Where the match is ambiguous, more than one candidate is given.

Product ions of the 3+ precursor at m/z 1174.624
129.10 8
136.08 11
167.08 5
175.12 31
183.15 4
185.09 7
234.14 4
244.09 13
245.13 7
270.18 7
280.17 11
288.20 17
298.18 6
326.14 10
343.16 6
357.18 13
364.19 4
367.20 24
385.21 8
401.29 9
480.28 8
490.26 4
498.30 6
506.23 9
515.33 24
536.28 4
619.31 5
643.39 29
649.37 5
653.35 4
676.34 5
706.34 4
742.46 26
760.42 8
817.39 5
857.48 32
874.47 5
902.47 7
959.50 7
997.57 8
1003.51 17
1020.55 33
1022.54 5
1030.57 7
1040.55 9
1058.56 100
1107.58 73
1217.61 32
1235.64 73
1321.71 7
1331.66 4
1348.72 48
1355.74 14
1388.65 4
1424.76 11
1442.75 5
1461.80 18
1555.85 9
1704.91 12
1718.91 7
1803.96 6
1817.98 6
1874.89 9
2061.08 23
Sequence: KISVQGTGMGVPSISIYVNELIQSYDVQNLIR [very high, 99%]
Mods: none; Formula: C156H257N41O49S; Explained intensity: 79%; Bond coverage: 20 of 31; Order not fixed by the main ion series: K1-M9, P12-I14, N19-E20
Annotation:
129.10 8 unknown
136.08 11 immonium Y
167.08 5 int PS-H2O
175.12 31 y1
183.15 4 unknown
185.09 7 int PS
234.14 4 unknown
244.09 13 int NE
245.13 7 unknown
270.18 7 unknown
280.17 11 int PSI-H2O
288.20 17 y2
298.18 6 int PSI
326.14 10 unknown
343.16 6 int VNE
357.18 13 int NEL
364.19 4 int SIY
367.20 24 unknown
385.21 8 int PSIS
401.29 9 y3
480.28 8 unknown
490.26 4 unknown
498.30 6 unknown
506.23 9 int YVNE
515.33 24 y4
536.28 4 unknown
619.31 5 unknown
643.39 29 y5
649.37 5 unknown
653.35 4 unknown
676.34 5 unknown
706.34 4 unknown
742.46 26 y6
760.42 8 unknown
817.39 5 unknown
857.48 32 y7
874.47 5 unknown
902.47 7 b9
959.50 7 b10
997.57 8 unknown
1003.51 17 y8-NH3
1020.55 33 y8
1022.54 5 unknown
1030.57 7 a11
1040.55 9 y17^2+
1058.56 100 b11
1107.58 73 y9
1217.61 32 unknown
1235.64 73 y10
1321.71 7 unknown
1331.66 4 unknown
1348.72 48 y11
1355.74 14 b14
1388.65 4 unknown
1424.76 11 b15-H2O
1442.75 5 unknown
1461.80 18 y12
1555.85 9 b16
1704.91 12 y14
1718.91 7 b17
1803.96 6 y15
1817.98 6 b18
1874.89 9 unknown
2061.08 23 b20

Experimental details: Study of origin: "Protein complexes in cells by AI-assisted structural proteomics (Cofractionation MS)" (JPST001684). Taxonomy: Bacillus subtilis subsp. subtilis str. 168. The study maps protein–protein interactions in Bacillus subtilis by combining in-cell crosslinking MS, co-fractionation MS and AlphaFold-Multimer structure prediction. In this co-fractionation dataset, lysates of cells crosslinked in vivo with DSSO and of untreated cells (three replicates each) were separated by size exclusion chromatography and fractions analysed by label-free LC-MS/MS to compare co-elution profiles. The peptides come from proteins digested with trypsin. Analysis was carried out on Q Exactive.